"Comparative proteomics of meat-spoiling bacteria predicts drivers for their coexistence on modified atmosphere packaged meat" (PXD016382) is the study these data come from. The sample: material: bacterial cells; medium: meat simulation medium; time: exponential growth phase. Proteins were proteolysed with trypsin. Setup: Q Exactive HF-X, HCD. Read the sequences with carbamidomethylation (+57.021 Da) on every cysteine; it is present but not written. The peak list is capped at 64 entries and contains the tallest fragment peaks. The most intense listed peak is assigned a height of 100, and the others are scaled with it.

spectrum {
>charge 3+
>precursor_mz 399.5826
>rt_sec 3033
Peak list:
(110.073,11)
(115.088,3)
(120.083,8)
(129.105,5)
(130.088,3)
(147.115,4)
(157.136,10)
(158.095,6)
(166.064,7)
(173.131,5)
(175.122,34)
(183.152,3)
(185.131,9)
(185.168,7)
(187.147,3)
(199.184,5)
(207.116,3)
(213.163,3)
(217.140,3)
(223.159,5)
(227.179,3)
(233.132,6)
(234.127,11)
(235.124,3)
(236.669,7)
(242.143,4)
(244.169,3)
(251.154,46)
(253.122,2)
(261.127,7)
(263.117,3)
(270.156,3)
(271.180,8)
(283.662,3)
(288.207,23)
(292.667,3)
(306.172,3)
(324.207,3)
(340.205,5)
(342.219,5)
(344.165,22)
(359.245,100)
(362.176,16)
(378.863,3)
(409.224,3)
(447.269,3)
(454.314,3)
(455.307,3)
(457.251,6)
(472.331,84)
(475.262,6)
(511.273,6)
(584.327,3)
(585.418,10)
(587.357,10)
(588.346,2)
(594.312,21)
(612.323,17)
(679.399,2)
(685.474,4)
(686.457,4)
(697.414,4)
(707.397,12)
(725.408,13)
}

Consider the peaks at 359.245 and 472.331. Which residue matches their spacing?
It works out to 113.086, which fits leucine or isoleucine (L/I) (residue mass 113.084).

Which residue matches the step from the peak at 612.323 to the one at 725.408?
They sit 113.085 apart, and that matches leucine or isoleucine (L/I) (residue mass 113.084).

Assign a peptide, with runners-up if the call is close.
LHPYTLLALR, 99%

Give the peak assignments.
110.073 imm(H); 157.136 internal LA-CO; 158.095 y1-NH3; 175.122 y1; 185.131 internal LA; 199.184 internal LL-CO; 223.159 a2; 227.179 internal LL; 233.132 internal PY-CO; 235.124 internal HP; 236.669 y4++; 251.154 b2; 261.127 internal PY; 271.180 y2-NH3; 288.207 y2; 342.219 y3-NH3; 344.165 internal PYT-H2O; 359.245 y3; 362.176 internal PYT; 455.307 y4-NH3; 472.331 y4; 475.262 internal PYTL; 511.273 b4; 584.327 a5; 585.418 y5; 588.346 internal PYTLL; 594.312 b5-H2O; 612.323 b5; 697.414 a6; 707.397 b6-H2O; 725.408 b6

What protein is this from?
Putative oligopeptide ABC transporter, oligopeptide-binding protein, OppA (BTBSAS_40075, A0A2X0S8U1, Brochothrix thermosphacta), residues 541 to 550; it is shared, with other genes numbering 1.

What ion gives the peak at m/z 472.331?
The ion observed at m/z 472.331 is y4. It represents the last 4 residues (LALR), charge 1+.